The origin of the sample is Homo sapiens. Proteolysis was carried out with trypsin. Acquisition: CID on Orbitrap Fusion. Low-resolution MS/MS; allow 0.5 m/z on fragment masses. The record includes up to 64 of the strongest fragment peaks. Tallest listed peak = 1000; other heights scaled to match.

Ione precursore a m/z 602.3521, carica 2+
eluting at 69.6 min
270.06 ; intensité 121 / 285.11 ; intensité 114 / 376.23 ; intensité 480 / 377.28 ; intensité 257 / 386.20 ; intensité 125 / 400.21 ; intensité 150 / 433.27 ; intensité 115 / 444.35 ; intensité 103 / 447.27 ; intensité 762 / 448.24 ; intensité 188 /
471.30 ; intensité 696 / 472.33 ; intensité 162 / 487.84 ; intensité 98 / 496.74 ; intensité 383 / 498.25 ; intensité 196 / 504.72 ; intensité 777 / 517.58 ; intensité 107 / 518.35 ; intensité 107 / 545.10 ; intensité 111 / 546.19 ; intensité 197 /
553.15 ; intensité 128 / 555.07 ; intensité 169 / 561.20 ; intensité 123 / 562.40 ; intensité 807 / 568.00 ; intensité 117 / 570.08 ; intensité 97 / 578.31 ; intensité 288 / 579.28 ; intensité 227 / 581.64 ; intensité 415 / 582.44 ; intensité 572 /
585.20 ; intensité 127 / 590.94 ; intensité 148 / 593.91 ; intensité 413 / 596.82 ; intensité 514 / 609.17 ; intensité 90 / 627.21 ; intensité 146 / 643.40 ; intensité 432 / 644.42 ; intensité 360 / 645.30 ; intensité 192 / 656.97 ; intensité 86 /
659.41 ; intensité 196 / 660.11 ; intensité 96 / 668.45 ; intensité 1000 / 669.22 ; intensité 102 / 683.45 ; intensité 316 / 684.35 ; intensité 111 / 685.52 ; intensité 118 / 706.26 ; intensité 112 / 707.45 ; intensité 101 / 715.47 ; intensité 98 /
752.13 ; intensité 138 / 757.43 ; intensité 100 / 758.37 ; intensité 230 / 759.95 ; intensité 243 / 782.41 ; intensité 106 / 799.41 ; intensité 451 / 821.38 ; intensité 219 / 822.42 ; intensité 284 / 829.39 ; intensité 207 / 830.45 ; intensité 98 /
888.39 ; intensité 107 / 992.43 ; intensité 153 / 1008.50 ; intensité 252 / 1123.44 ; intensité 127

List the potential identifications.
IVGLDQMAK[TMT6plex]
Conf.: 99%
Other candidates: none

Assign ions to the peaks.
270.06 b3+, 376.23 y1+, 447.27 y2+, 448.24 y2+ iso1, 496.74 y7++, 498.25 b5+, 561.20 y3-NH3+, 578.31 y3+, 706.26 y4+, 757.43 b7+, 821.38 y5+

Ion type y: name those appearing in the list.
y1, y2, y3, y4, y5 and y7.

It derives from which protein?
Myosin-11 (MYH11, P35749), residues 625 to 633.

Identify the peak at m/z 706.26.
m/z 706.26 = y4+; the last 4 residues (QMAK), charge 1+.

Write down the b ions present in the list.
b3, b5 and b7.